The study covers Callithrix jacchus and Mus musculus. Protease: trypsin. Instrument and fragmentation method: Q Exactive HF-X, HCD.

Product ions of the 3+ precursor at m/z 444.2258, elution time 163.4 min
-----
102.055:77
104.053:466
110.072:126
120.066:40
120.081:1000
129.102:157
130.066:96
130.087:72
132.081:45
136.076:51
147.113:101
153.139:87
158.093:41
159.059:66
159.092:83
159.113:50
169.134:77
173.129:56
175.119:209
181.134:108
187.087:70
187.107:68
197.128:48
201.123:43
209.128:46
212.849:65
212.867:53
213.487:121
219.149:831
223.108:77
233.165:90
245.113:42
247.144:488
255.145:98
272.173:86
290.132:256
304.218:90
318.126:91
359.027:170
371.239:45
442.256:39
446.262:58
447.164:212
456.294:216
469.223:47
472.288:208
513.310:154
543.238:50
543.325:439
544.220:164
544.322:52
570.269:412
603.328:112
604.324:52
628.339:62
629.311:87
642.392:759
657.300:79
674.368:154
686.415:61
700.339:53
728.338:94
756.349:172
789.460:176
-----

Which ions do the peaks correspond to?
102.055 immonium E; 104.053 immonium M; 158.093 y1-17; 175.119 y1; 255.145 y2-17; 272.173 y2; 290.132 a2; 318.126 b2; 371.239 y3; 447.164 b3; 472.288 y4; 544.220 b4; 570.269 b10-17(2+); 603.328 y5; 629.311 a5; 657.300 b5; 674.368 y6; 728.338 b6

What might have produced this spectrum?
RC(+58.01)EPIAMTVPR [near certain]